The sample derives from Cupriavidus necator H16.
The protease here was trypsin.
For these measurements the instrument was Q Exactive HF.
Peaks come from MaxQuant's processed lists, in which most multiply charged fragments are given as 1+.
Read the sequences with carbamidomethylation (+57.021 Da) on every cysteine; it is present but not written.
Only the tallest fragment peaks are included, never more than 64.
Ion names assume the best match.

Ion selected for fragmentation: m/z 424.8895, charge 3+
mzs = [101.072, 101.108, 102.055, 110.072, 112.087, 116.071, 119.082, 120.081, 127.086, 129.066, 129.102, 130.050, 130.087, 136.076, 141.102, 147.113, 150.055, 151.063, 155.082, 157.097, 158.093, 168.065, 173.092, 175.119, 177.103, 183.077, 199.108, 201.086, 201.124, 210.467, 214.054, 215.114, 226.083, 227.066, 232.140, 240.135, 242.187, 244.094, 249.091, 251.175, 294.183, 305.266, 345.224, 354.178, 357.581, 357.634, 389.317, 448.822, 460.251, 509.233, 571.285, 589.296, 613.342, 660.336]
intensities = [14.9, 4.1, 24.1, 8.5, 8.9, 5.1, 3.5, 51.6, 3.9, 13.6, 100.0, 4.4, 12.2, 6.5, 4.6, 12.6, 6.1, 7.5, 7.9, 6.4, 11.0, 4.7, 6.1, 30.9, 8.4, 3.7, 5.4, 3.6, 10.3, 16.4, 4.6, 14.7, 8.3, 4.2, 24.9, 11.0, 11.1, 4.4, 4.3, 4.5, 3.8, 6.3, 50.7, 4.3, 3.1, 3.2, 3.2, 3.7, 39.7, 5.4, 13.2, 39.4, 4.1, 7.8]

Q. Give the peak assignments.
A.
ion	m/z
y1	175.119
y2	232.140
y3	345.224
y4	460.251
y5	589.296
y6	660.336
b2	242.187
y1-NH3	158.093
y2-NH3	215.114
y5-H2O	571.285
imm(Q)	101.072
imm(K)	101.108
imm(E)	102.055
imm(R-NH3)	112.087

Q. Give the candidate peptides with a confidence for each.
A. LKENQAEDLGR
Confidence in the match: 98%

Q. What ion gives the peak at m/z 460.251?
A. Peak m/z 460.251 -> y4: the last 4 residues (DLGR), charge 1+.

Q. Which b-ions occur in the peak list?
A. b2.